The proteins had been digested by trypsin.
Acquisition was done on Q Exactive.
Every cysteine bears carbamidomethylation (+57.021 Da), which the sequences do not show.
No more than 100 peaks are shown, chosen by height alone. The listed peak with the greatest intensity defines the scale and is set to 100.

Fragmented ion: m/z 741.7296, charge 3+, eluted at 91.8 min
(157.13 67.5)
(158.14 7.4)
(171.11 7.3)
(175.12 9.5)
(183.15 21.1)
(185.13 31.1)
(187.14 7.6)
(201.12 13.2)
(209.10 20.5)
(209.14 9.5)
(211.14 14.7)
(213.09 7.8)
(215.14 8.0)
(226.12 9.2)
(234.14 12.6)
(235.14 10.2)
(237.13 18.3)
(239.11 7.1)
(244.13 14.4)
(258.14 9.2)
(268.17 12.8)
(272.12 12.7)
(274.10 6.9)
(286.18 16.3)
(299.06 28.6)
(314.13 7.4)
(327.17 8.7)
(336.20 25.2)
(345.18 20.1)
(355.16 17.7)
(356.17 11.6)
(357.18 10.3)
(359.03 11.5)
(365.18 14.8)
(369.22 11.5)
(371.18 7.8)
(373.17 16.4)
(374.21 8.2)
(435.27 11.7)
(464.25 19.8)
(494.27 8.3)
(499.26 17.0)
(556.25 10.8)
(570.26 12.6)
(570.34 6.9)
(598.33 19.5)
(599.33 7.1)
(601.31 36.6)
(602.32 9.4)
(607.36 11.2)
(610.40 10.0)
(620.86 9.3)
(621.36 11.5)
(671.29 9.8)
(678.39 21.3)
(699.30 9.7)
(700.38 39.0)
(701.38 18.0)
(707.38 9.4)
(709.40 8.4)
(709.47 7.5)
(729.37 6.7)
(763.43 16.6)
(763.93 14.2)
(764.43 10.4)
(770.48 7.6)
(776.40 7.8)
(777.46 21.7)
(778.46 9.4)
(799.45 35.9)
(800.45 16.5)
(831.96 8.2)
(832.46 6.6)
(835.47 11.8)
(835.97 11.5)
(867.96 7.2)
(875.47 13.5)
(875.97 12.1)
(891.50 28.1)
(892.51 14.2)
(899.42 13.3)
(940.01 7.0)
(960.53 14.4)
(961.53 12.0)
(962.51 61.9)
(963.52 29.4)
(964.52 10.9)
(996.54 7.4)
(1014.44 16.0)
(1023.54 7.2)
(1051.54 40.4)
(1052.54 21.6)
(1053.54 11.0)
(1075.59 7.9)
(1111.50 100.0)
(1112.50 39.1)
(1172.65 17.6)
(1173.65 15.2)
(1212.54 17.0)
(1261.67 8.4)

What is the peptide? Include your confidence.
AITIAHAVNCPLYVVHVMSK (prob. 0.99)

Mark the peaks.
y2	234.14
y3	365.18
y4	464.25
y5	601.31
y6	700.38
y7	799.45
y8	962.51
y9	1075.59
y10	1172.65
b2	185.13
b3	286.18
b6	607.36
b7	678.39
b8	777.46
b9	891.50
b10	1051.54
b12	1261.67
b3-H2O	268.17
a2	157.13
a10	1023.54
int(VVH)	336.20
int(CPL)	371.18
int(PLY)	374.21
int(VVHV)	435.27
int(YVVH)	499.26
int(PLYVVH)	709.40
a2 iso1	158.14
y5 iso1	602.32
y6 iso1	701.38
b8 iso1	778.46
y7 iso1	800.45
b9 iso1	892.51
y8 iso1	963.52
y8 iso2	964.52
b10 iso1	1052.54
b10 iso2	1053.54
y10 iso1	1173.65

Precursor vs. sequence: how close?
Error -1.5 ppm vs. calculated m/z 741.7307.

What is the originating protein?
Dihydropyrimidinase (A0A8C4F8V0), residues 229 to 248; number of other genes with the same peptide: 1.

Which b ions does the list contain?
b2, b3, b6, b7, b8, b9, b10 and b12.